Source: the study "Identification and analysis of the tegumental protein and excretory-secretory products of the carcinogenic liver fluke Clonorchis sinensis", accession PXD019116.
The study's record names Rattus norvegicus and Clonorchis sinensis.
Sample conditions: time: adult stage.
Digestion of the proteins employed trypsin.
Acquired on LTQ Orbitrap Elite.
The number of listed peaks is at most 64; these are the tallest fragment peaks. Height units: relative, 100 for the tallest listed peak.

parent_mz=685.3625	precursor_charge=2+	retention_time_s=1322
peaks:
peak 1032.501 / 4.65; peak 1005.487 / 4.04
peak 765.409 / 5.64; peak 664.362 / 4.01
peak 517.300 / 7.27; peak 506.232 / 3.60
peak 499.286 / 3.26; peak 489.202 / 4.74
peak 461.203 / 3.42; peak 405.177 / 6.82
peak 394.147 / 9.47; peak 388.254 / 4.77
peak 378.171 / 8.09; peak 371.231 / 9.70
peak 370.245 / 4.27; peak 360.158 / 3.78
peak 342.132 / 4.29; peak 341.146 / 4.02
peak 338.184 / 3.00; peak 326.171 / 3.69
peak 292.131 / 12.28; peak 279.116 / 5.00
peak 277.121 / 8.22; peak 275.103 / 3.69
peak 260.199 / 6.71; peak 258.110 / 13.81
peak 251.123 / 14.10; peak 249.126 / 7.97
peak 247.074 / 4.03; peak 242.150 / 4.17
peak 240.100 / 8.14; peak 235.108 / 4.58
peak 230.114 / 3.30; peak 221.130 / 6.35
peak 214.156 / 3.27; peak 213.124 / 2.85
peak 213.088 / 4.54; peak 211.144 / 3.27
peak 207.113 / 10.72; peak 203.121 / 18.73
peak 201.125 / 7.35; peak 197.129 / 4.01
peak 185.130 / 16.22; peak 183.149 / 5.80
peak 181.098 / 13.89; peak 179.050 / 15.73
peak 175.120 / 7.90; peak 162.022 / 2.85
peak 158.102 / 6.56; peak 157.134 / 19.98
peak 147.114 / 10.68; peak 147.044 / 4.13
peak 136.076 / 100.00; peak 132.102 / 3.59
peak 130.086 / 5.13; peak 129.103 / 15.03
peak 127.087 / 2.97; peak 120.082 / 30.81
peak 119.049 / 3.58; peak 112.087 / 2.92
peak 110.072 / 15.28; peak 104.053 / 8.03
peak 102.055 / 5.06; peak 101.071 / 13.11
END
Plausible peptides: {"IAYQETFEQLK": 0.99}
Modifications: none | Chemical formula: C63H96N14O20 | Precursor error: +13.1 ppm | Bond coverage: 7 of 10 | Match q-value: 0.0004 | Protein's organism: Clonorchis sinensis | Precursor neutral mass: 1368.710 Da
Explained peaks:
101.071	immonium Q
102.055	immonium E
120.082	immonium F
129.103	y1-H2O
130.086	y1-NH3
136.076	immonium Y
147.114	y1
157.134	a2
185.130	b2
207.113	internal AY-CO
214.156	internal QL-CO
221.130	internal TF-CO
230.114	internal QE-CO
235.108	internal AY
240.100	internal QE-H2O
242.150	internal QL
249.126	internal TF
258.110	internal QE
260.199	y2
277.121	internal FE
292.131	internal YQ
370.245	y3-H2O
371.231	y3-NH3
388.254	y3
405.177	internal FEQ
499.286	y4-H2O
517.300	y4
664.362	y5
765.409	y6
1005.487	y8-NH3